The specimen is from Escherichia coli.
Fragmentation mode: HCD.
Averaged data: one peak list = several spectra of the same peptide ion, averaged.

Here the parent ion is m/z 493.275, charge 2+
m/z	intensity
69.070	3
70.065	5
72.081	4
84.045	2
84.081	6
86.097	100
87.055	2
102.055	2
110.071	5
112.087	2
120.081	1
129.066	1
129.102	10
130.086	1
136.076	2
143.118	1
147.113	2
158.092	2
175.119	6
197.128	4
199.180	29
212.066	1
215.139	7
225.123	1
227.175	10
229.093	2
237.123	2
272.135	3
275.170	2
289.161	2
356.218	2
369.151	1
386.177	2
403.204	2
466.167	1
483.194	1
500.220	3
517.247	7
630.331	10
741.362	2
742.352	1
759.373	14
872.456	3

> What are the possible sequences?
  ILEINNNR - 0.99

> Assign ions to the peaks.
175.119 y(1) | 289.161 y(2) | 403.204 y(3) | 517.247 y(4) | 630.331 y(5) | 759.373 y(6) | 872.456 y(7) | 227.175 b(2) | 356.218 b(3) | 158.092 y(1)-17 | 272.135 y(2)-17 | 386.177 y(3)-17 | 500.220 y(4)-17 | 741.362 y(6)-18 | 742.352 y(6)-17 | 199.180 a(2) | 229.093 int NN | 84.045 imm(E-18) | 86.097 imm(L/I) | 87.055 imm(N) | 102.055 imm(E) | 112.087 imm(R-17)

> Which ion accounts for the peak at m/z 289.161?
m/z 289.161 is labelled y(2), which refers to the last 2 residues (NR), charge 1+.

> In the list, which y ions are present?
y1, y2, y3, y4, y5, y6 and y7.

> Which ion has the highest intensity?
The ion observed at m/z 86.097 is imm(L/I). It represents the immonium ion of leucine or isoleucine.